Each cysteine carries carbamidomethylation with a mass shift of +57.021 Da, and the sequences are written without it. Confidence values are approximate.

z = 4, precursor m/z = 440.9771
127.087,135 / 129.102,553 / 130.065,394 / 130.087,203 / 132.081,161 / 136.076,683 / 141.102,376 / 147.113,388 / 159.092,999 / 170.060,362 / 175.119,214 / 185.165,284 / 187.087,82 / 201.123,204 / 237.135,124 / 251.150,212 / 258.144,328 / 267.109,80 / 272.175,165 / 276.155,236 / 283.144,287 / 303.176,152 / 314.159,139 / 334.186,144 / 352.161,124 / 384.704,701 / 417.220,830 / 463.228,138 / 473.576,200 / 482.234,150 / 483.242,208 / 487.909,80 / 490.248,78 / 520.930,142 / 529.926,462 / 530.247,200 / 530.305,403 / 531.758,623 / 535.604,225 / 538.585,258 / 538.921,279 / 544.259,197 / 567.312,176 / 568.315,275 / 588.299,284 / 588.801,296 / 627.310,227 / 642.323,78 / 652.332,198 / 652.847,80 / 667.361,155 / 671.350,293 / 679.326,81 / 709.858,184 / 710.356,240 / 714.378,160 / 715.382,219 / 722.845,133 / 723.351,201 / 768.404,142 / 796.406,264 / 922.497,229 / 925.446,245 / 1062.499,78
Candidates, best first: {"(+43.01)-IWDKLHEEHINAGR": "near certain"}
PTMs: carbamylation on the N-terminus
Elemental formula: C77H117N25O23
Monoisotopic mass: 1759.8754 Da
Precursor error: +2.2 ppm
Backbone bonds with an ion: 11 of 13
Taxon: Homo sapiens
Neutral mass: 1759.879 Da
Marked peaks: y1 (175.119), y3 (303.176), y4 (417.220), y5 (530.305), y6 (667.361), y6 2+ (334.186), y7 (796.406), y8 (925.446), y8 2+ (463.228), y9 (1062.499), y9 2+ (531.758), y10 2+ (588.299), y12 2+ (709.858), y12 3+ (473.576), y13 3+ (535.604), b7 2+ (483.242), a1 (129.102), imm. W (159.092), y10 2+ isotope (588.801), y12 2+ isotope (710.356)

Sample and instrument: Taxonomy: Homo sapiens. Recorded for this sample: strain: LoVo. Digestion of the proteins employed trypsin. MS/MS fragmentation: HCD.